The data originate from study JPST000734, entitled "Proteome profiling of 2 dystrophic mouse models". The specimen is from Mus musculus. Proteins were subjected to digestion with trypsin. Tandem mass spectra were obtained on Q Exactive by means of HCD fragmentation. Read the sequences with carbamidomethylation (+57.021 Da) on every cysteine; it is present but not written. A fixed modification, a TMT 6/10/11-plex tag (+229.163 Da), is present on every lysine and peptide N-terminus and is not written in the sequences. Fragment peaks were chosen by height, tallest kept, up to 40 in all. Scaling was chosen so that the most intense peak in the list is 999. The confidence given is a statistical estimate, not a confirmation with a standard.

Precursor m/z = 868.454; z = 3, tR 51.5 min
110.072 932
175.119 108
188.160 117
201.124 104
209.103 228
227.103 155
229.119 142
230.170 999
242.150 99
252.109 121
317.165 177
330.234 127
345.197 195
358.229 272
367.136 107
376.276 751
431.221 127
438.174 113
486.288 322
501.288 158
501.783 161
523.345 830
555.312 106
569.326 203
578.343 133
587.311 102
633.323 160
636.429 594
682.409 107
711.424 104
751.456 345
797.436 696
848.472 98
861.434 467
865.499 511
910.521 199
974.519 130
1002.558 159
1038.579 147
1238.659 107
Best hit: QQM(+15.99)LDIQAEIDAHNDIFK
Confidence in the match: 0.99
Mods: oxidation on M3
Formula: C108[13C]8H185N27[15N]2O36S
Theoretical neutral mass: 2602.3467 Da
Intensity explained: 86%
Bonds covered: 11 of 17
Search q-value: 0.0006
Measured neutral mass: 2602.340 Da
Stretches of unproven order: L4-D5, Q7-A12
Matched peaks: {"y1": 376.276, "y2": 523.345, "y3": 636.429, "y4": 751.456, "y5": 865.499, "y6": 1002.558, "y6²⁺": 501.783, "b1": 358.229, "b2": 486.288, "b3": 633.323, "b5": 861.434, "b6": 974.519, "y5-NH3": 848.472, "b3-CH4SO": 569.326, "b4-CH4SO": 682.409, "b5-CH4SO": 797.436, "b6-CH4SO": 910.521, "b7-CH4SO": 1038.579, "b9-CH4SO": 1238.659, "a1": 330.234, "internal-LD-CO": 201.124, "internal-AH": 209.103, "internal-LD": 229.119, "internal-IQ": 242.150, "internal-HN": 252.109, "internal-HND": 367.136, "internal-DAHN": 438.174, "H immonium": 110.072, "whole tag": 230.170}